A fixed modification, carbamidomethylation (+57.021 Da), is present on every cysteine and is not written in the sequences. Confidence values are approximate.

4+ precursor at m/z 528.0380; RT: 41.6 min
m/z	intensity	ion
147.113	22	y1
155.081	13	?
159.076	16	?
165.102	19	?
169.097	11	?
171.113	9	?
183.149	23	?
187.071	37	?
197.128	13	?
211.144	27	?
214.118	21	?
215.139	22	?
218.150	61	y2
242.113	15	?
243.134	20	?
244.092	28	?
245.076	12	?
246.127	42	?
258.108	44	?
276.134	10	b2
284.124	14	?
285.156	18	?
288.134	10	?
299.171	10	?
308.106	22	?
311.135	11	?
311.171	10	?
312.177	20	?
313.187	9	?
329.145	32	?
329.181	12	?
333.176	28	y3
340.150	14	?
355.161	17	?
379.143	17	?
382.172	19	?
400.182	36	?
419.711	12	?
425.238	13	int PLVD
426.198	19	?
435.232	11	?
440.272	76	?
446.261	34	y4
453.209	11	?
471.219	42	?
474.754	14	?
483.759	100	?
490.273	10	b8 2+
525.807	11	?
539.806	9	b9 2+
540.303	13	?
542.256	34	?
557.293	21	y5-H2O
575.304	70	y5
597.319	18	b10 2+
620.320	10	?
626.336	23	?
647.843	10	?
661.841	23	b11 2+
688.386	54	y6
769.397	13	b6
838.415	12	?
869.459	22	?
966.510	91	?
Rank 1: FQDHKLPLVDEVIELDAK
Match confidence: very high
Modified residues: none; Mass error: +3.6 ppm; Share of listed intensity explained: 25%; Bond coverage: 12 of 17; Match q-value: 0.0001; From protein: Serine--tRNA ligase (serS, C7G6M6); Protein positions: 22-39; Precursor neutral mass: 2108.123 Da

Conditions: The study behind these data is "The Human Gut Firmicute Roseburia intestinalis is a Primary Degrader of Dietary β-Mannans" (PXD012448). The sample material stems from Roseburia intestinalis L1-82. Sample details: strain: L1-82; genome: PRJNA30005; medium: YCFA with 0.5% glucose; time: mid-exponential phase. Proteins were proteolysed with trypsin. Mass spectrometer Q Exactive, fragmentation HCD.